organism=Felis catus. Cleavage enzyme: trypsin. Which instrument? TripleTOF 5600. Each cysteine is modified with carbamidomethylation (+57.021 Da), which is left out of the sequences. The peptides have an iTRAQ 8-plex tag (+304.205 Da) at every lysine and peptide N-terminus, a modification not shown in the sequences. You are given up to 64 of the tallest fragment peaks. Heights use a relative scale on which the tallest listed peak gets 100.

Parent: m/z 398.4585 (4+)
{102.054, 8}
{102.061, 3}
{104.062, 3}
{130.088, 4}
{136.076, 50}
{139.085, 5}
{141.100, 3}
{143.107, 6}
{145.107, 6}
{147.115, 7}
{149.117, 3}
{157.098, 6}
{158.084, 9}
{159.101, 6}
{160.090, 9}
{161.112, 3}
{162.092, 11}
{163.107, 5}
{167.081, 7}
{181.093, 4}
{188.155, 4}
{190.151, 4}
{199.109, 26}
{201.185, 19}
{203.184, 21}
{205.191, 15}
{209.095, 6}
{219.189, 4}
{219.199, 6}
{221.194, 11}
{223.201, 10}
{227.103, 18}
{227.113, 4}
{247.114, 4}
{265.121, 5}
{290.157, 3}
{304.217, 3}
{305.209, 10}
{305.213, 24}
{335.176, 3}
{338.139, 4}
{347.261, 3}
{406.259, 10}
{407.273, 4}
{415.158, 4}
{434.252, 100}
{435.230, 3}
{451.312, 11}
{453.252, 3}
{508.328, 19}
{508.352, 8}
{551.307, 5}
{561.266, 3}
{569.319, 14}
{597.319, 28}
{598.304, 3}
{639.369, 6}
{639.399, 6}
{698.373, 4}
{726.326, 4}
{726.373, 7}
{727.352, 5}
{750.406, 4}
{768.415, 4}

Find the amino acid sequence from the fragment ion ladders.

The precursor has m/z 398.4585 and charge 4+, which gives a neutral mass of 1589.805 Da.

y series, read from the C-terminus, starting from water plus a proton (19.018):
y1 451.312: +432.294 = K(+304.21)
y2 508.328: +57.016 = G
y3 639.369: +131.041 = M
y4 768.415: +129.046 = E
From the last y ion to the whole peptide (MH+): 822.40 = a gap, not read here

Start at 1.007 (a proton) and follow the b series from the N-terminus:
b1 434.252: +433.245 = E with the terminal +304.21
b2 597.319: +163.067 = Y
b3 726.373: +129.054 = E

Joining the ladders at b 726.373 and y 768.415: 97.03 = P

The assignment is EYEPEMGK, and calculation gives its mass as 1589.822 Da.

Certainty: 99%
Fragment matches: immonium E at 102.054; immonium Y at 136.076; tag ion at 305.209; a1 at 406.259; internal PEMG at 415.158; b1 at 434.252; y1 at 451.312; y2 at 508.328; a2 at 569.319; b2 at 597.319; y3 at 639.369; a3 at 698.373; b3 at 726.373; y4-H2O at 750.406; y4 at 768.415